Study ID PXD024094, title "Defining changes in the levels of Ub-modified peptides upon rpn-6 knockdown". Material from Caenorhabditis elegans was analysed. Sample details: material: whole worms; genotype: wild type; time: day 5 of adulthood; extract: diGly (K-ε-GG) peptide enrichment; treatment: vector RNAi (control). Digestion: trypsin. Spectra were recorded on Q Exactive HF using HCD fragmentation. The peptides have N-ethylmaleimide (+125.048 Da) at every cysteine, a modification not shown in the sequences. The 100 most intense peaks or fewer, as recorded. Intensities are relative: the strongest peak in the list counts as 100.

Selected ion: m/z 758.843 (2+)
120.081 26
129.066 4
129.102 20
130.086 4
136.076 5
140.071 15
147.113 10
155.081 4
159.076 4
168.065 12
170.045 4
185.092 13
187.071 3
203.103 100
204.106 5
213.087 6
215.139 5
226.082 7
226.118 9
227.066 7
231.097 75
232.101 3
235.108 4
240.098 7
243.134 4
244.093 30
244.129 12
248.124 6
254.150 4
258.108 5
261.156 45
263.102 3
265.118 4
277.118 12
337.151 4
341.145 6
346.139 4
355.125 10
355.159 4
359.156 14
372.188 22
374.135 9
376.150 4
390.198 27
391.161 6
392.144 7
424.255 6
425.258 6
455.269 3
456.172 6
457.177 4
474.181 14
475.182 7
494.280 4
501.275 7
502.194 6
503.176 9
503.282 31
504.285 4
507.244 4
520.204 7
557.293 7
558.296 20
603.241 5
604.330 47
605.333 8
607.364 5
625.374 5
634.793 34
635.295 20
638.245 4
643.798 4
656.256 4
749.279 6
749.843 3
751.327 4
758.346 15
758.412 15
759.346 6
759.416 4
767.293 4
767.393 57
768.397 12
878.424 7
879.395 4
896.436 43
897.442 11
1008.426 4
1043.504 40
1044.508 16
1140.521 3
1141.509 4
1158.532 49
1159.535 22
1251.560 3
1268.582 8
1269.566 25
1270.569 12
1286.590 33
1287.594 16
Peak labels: 147.113 -> y_1 +K; 261.156 -> y_2 +N; 390.198 -> y_3 +E; 503.282 -> y_4 +L; 604.330 -> y_5 +T; 767.393 -> y_6 +Y; 896.436 -> y_7 +E; 1043.504 -> y_8 +F; 1158.532 -> y_9 +D; 1286.590 -> y_10 +Q; 643.798 -> y_10++; 231.097 -> b_2 +TE; 359.156 -> b_3 +Q; 474.181 -> b_4 +D; 129.102 -> y_1-H2O; 130.086 -> y_1-NH3; 244.129 -> y_2-NH3; 372.188 -> y_3-H2O; 878.424 -> y_7-H2O; 1140.521 -> y_9-H2O; 1141.509 -> y_9-NH3; 1268.582 -> y_10-H2O; 1269.566 -> y_10-NH3; 634.793 -> y_10-H2O++; 213.087 -> b_2-H2O; 341.145 -> b_3-H2O; 456.172 -> b_4-H2O; 603.241 -> b_5-H2O; 203.103 -> a_2; 749.843 -> p-H2O++; 215.139 -> int(TL); 235.108 -> int(DF-CO); 240.098 -> int(EQ-H2O); 243.134 -> int(LE); 244.093 -> int(QD); 258.108 -> int(EQ); 263.102 -> int(DF); 265.118 -> int(YT); 277.118 -> int(FE); 374.135 -> int(DFE-H2O); 391.161 -> int(QDF); 392.144 -> int(DFE); 507.244 -> int(EYTL); 520.204 -> int(EQDF); 120.081 -> immonium F; 136.076 -> immonium Y; 204.106 -> a_2 13C; 232.101 -> b_2 13C; 457.177 -> b_4-H2O 13C; 475.182 -> b_4 13C; 504.285 -> y_4 13C; 605.333 -> y_5 13C; 635.295 -> y_10-H2O++ 13C; 768.397 -> y_6 13C; 897.442 -> y_7 13C; 1044.508 -> y_8 13C; 1159.535 -> y_9 13C; 1270.569 -> y_10-NH3 13C; 1287.594 -> y_10 13C
Best match: TEQDFEYTLENK
Estimated probability: 0.99
Modified residues: none; Molecular formula: C66H97N15O26; Calculated monoisotopic mass: 1515.6729 Da; Explained intensity: 79%; Cleavages seen: 10 of 11; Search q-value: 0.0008; Organism: Caenorhabditis elegans; Observed mass: 1515.671 Da